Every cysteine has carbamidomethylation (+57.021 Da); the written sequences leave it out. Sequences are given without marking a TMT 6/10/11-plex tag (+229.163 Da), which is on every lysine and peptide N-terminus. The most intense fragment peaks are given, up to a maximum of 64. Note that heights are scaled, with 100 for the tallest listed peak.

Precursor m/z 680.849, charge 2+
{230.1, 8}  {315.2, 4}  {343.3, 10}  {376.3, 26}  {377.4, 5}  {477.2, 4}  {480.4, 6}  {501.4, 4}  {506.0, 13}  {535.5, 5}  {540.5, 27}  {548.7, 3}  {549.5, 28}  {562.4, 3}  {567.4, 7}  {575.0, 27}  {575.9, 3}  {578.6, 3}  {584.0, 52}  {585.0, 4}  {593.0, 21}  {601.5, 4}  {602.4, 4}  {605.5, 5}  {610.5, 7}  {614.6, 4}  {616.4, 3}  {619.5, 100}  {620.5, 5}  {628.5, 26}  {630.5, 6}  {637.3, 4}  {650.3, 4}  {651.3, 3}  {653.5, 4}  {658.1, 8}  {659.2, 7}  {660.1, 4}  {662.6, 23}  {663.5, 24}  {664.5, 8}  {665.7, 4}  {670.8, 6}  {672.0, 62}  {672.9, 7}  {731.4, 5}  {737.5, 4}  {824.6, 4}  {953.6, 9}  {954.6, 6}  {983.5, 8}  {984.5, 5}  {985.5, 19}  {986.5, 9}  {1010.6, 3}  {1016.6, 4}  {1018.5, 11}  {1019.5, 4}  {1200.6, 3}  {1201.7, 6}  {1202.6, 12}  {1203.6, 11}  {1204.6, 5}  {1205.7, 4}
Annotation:
  1018.5 y11
  343.3 b1 +L
  480.4 b2 +H
  567.4 b3 +S
  737.5 b5 +LG
  824.6 b6 +S
  953.6 b7 +E
  1010.6 b8 +G
  506.0 b8++
  593.0 b10++ +SS
  628.5 b11++ +A
  662.6 b4-H2O
  540.5 b9-H2O++
  584.0 b10-H2O++
  619.5 b11-H2O++
  315.2 a1
  549.5 b9++ or b3-H2O
  663.5 b4-NH3 or y8-H2O
  672.0 precursor-H2O++
  954.6 b7 13C
  1019.5 y11 13C
Candidate peptides: {"LHSLGSEGSSAS": "confident"}
Chemical formula: C53[13C]4H94N15[15N]O22
Calculated monoisotopic mass: 1359.6833 Da
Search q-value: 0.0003
Protein's organism: Synechococcus elongatus
Residues whose order the peaks leave open: L4-G5

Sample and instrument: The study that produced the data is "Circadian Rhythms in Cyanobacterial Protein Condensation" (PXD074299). Species: Synechococcus elongatus PCC 7942 = FACHB-805. Recorded for this sample: strain: PCC 7942; time: dawn; extract: insoluble pellet fraction. Protease used: trypsin. Mass spectrometer Orbitrap Fusion Lumos, fragmentation CID. Expect fragment mass errors of up to 0.5 m/z.